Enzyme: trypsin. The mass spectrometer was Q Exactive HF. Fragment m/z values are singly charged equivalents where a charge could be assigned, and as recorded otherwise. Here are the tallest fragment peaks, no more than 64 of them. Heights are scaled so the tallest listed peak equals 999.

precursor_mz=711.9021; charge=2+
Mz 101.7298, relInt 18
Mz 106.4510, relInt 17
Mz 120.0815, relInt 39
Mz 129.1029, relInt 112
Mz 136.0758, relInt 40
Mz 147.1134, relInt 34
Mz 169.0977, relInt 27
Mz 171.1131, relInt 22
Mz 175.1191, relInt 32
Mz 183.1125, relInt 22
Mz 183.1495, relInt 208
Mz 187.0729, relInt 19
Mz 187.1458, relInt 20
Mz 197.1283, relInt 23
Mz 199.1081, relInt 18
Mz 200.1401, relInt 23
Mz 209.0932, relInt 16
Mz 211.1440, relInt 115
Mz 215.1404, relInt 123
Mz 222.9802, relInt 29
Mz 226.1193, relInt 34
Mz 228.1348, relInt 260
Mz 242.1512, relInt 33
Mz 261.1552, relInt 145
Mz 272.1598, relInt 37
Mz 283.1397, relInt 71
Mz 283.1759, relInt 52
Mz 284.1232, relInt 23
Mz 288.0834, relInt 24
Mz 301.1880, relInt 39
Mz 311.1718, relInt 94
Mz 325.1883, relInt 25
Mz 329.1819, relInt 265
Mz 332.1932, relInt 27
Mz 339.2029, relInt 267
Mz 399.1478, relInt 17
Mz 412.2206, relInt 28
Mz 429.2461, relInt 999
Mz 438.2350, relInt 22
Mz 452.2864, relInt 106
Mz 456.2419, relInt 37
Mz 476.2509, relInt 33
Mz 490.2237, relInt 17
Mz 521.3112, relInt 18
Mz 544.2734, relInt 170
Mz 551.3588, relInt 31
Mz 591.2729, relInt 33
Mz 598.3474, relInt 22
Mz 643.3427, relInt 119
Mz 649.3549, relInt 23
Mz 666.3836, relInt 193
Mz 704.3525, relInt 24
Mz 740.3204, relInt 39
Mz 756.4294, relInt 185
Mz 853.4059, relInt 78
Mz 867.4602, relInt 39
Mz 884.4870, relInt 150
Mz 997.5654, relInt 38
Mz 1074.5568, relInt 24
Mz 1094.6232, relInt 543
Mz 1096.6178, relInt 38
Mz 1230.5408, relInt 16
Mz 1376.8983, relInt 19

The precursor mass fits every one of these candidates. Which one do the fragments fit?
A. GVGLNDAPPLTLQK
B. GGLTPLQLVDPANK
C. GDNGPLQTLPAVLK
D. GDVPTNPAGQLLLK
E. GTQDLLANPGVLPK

B
Counting the matched b and y ions gives 2 for A, 12 for B, 1 for C, 1 for D and 1 for E.

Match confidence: confident
Explained peaks:
y(1)-H2O	129.1029
y(1)	147.1134
int. PA	169.0977
int. GL	171.1131
int. PL-CO	183.1495
int. LT-CO	187.1458
int. LT-H2O	197.1283
int. TP	199.1081
a(3)	200.1401
int. PL	211.1440
int. LT	215.1404
b(3)	228.1348
int. LQ	242.1512
y(2)	261.1552
int. GLT	272.1598
int. PAN	283.1397
int. DPA	284.1232
a(4)	301.1880
b(4)-H2O	311.1718
b(4)	329.1819
y(3)	332.1932
int. PLQ	339.2029
y(4)-NH3	412.2206
y(4)	429.2461
int. PLQL	452.2864
b(6)-H2O	521.3112
y(5)	544.2734
int. PLQLV	551.3588
y(6)	643.3427
int. PLQLVD	666.3836
y(7)	756.4294
y(8)-NH3	867.4602
y(8)	884.4870
y(9)	997.5654
y(10)	1094.6232